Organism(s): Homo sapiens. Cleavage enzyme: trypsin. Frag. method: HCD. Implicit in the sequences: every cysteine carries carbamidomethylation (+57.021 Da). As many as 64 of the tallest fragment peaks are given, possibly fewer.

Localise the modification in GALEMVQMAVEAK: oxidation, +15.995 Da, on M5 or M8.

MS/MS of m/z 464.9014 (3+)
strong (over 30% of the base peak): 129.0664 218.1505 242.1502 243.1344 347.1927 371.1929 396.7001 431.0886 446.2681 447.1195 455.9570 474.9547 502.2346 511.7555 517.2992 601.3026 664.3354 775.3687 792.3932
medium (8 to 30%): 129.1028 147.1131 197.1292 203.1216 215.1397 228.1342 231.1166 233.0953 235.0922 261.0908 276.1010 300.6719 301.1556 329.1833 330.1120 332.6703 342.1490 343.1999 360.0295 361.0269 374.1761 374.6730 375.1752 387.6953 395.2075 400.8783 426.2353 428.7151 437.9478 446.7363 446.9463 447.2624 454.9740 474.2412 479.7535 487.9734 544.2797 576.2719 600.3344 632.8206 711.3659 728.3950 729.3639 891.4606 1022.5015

Site: M8. Peptide: GALEMVQM(ox)AVEAK. There is a fit between y7++ at 396.7001, y6 at 664.3354 and y7 at 792.3932 and M8, and none between y7++ at 396.7001, y6 at 664.3354 and y7 at 792.3932 and M5.

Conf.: 99%
Matched peaks: 147.1131 y1 +K; 218.1505 y2 +A; 347.1927 y3 +E; 517.2992 y5 +AV; 664.3354 y6 +M(ox); 332.6703 y6++; 792.3932 y7 +Q; 396.7001 y7++; 891.4606 y8 +V; 1022.5015 y9 +M; 511.7555 y9++; 576.2719 y10++ +E; 632.8206 y11++ +L; 129.0664 b2 +GA; 242.1502 b3 +L; 371.1929 b4 +E; 502.2346 b5 +M; 601.3026 b6 +V; 729.3639 b7 +Q; 129.1028 y1-H2O; 329.1833 y3-H2O; 600.3344 y6-CH4SO; 300.6719 y6-CH4SO++; 728.3950 y7-CH4SO; 775.3687 y7-NH3; 387.6953 y7-H2O++; 479.7535 y9-CH4SO++; 544.2797 y10-CH4SO++; 343.1999 a4; 474.2412 a5; 203.1216 internal-MV-CO; 215.1397 internal-LE-CO; 228.1342 internal-VQ; 231.1166 internal-MV; 233.0953 internal-EM-CO; 243.1344 internal-LE; 261.0908 internal-EM; 276.1010 internal-QM(ox); 374.1761 internal-LEM